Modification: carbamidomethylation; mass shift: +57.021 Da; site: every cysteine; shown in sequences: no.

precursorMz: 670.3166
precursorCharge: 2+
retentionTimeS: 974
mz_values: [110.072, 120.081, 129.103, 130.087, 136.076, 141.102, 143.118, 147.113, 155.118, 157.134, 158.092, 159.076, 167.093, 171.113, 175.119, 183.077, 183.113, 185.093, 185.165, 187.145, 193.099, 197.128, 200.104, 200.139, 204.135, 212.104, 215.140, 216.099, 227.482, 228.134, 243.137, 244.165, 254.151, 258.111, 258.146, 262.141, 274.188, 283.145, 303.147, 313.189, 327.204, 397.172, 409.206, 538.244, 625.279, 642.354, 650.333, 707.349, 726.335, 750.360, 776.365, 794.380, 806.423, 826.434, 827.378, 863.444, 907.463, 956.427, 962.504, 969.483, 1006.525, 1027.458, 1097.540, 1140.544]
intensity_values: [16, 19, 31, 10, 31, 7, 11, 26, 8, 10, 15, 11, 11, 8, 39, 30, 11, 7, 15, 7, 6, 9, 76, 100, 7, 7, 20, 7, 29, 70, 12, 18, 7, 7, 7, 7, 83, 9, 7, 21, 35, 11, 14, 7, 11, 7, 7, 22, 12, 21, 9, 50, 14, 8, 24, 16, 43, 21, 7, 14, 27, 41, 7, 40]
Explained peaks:
147.113,y1+
262.141,y2+
409.206,y3+
538.244,y4+
625.279,y5+
726.335,y6+
827.378,y7+
956.427,y8+
1027.458,y9+
1140.544,y10+
200.104,b2+
313.189,b3+
129.103,y1-H2O+
130.087,y1-NH3+
183.077,b2-NH3+
120.081,imm(F)
Rank 1: AQLAETTSEFDK (very likely)
Modified residues: none
Formula: C57H90N14O23
Theoretical neutral mass: 1338.6303 Da
Mass error: -8.7 ppm
Bond coverage: 10 of 11
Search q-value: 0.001
Order not shown by the fragments: A1-Q2

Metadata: Protease for the digest: trypsin. Fragmentation by HCD; spectra measured on Q Exactive HF.